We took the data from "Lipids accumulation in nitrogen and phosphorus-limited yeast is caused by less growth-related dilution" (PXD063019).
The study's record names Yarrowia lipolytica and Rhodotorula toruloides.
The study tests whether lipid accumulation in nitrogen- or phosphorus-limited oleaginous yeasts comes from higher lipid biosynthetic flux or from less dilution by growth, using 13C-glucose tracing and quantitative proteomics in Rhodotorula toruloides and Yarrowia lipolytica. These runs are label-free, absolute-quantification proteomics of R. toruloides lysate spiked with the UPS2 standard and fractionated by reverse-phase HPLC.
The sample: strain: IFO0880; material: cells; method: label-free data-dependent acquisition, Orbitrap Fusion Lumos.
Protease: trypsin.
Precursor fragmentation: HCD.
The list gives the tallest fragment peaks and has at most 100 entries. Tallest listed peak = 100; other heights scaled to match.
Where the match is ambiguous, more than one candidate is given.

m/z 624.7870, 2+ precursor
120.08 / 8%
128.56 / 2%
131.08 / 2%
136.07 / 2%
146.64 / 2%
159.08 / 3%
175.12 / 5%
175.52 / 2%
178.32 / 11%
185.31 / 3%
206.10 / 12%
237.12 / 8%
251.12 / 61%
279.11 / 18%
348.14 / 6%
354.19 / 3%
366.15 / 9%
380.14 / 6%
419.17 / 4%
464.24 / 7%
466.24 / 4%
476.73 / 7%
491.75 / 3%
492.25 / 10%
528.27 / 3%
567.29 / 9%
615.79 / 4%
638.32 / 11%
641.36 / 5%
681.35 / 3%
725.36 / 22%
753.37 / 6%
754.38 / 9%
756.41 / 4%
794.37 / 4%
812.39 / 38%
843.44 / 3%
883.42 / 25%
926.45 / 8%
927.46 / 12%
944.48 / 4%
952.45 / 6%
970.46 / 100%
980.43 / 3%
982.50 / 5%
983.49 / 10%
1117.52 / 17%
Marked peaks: y1 +R (175.12); y3 +YQ (466.24); y4 +T (567.29); y5 +A (638.32); y6 +S (725.36); y7 +S (812.39); y8 +A (883.42); y9 +S (970.46); y10 +F (1117.52); b2 +MF (279.11); b3 +S (366.15); y7-H2O (794.37); y9-H2O (952.45); y9-H2O++ (476.73); b3-H2O (348.14); b4-H2O (419.17); a2 (251.12); prec-H2O++ (615.79); int. SA-CO (131.08); int. SA (159.08); F immonium (120.08); Y immonium (136.07)
Best match: MFSASSATYQR, very strong
Modifications: none; Share of listed intensity explained: 72%; Observed mass: 1247.559 Da; Order not shown by the fragments: Y9-Q10